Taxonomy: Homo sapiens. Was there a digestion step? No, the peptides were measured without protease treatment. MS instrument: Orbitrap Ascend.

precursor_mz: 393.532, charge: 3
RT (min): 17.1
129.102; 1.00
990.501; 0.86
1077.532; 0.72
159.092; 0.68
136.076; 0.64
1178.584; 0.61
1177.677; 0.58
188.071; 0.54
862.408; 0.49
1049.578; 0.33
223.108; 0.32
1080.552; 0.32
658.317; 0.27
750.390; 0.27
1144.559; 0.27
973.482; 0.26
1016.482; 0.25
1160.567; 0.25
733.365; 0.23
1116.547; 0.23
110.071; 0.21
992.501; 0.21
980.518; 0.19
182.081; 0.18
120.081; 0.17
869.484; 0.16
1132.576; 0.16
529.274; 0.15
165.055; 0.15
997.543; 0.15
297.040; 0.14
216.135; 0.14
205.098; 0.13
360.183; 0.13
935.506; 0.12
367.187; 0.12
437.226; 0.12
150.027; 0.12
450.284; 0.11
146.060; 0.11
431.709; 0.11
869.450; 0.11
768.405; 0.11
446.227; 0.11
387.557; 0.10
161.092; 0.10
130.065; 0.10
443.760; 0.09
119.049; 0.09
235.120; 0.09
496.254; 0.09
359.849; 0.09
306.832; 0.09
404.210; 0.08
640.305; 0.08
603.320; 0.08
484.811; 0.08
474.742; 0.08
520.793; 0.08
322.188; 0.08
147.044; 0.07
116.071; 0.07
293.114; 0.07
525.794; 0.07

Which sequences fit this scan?
#1 TSKEERDKW, probability 99%

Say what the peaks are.
b(3)^2+ 159.092 | a(2) 161.092 | y(1) 205.098 | y(8)^3+ 359.849 | y(5)^2+ 367.187 | y(6)^2+ 431.709 | b(4) 446.227 | internal ERDK 529.274 | y(5) 733.365 | y(6) 862.408 | y(7)-NH3 973.482 | y(7) 990.501 | y(8) 1077.532 | p 1178.584